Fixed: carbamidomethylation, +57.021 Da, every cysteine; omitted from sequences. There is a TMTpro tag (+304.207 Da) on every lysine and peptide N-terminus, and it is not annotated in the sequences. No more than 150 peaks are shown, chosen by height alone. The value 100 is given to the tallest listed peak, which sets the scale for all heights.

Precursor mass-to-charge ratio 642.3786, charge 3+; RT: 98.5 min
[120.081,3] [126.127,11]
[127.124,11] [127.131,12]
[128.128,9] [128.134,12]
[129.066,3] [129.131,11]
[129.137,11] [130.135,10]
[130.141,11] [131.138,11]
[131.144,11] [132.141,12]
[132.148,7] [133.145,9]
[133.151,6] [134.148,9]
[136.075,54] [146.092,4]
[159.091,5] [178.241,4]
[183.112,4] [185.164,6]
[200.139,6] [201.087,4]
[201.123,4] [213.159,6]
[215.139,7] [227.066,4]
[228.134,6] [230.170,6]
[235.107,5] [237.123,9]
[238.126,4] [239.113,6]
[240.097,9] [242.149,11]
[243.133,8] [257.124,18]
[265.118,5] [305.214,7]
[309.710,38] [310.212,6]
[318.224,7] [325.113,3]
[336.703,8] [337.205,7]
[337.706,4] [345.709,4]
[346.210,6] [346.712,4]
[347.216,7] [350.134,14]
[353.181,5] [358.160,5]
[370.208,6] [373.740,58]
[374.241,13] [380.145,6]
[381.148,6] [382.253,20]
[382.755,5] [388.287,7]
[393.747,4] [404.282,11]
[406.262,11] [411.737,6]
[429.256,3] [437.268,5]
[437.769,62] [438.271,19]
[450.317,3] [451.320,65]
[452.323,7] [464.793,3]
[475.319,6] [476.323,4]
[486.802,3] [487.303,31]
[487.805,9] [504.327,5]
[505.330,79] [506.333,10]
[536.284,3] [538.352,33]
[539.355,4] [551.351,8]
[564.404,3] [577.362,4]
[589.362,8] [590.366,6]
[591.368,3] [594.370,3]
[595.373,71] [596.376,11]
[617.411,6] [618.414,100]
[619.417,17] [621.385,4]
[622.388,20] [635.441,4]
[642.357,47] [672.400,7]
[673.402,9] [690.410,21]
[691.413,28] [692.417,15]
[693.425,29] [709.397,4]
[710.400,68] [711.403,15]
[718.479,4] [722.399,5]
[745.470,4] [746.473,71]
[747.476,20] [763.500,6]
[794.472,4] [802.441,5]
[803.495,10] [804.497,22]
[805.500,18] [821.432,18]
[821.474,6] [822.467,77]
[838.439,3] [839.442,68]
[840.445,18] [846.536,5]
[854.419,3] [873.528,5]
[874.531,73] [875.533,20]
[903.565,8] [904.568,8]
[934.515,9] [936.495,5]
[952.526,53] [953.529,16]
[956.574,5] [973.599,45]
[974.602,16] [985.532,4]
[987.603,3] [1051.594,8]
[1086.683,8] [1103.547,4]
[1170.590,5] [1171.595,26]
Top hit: TVLQQVIEDGSK (confidence 0.99)
PTMs: only the fixed ones
Elemental formula: C72[13C]14H147N17[15N]4O27
Calculated mass: 1924.1126 Da
Explained intensity: 55%
Bonds covered: 11 of 11
Protein match: Probable arginine--tRNA ligase, mitochondrial (RARS2, Q5T160)
Organism: Homo sapiens
Annotation: 618.41: b3 | 505.33: b2 | 874.53: b5 | 595.37: y3 | 746.47: b4 | 710.40: y4 | 839.44: y5 | 451.32: y1 | 952.53: y6 | 973.60: b6 | 538.35: y2 | 747.48: b4 13C | 875.53: b5 13C | 821.43: y5-H2O | 257.12: QQ internal | 840.45: y5 13C | 619.42: b3 13C | 953.53: y6 13C | 974.60: b6 13C | 711.40: y4 13C | 132.14: reporter | 128.13: reporter | 127.13: reporter | 130.14: reporter | 242.15: LQ internal | 126.13: reporter | 131.14: reporter | 129.13: reporter | 406.26: b1 | 131.14: reporter | 127.12: reporter | 129.14: reporter | 596.38: y3 13C | 506.33: b2 13C | 130.14: reporter | 133.15: reporter | 128.13: reporter | 934.52: y6-H2O | 134.15: reporter | 243.13: IE internal | 1051.59: y7 | 1086.68: b7 | 215.14: IE-CO internal | 305.21: cleaved tag | 452.32: y1 13C | 132.15: reporter | 370.21: LQQ internal | 133.15: reporter | 185.16: VL-CO internal | 228.13: QV internal | 213.16: VL internal | 200.14: QV-CO internal | 358.16: IED internal | 846.54: a5 | 956.57: b6-NH3 | 718.48: a4 | 577.36: y3-H2O | 539.36: y2 13C

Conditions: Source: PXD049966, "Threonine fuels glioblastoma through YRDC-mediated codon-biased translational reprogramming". The sample material stems from Homo sapiens. The sample: strain: GSC456; material: glioblastoma stem cells; health: glioblastoma; fraction: 04. enzyme=trypsin. The measurements used Orbitrap Fusion Lumos as the mass spectrometer and HCD for fragmentation.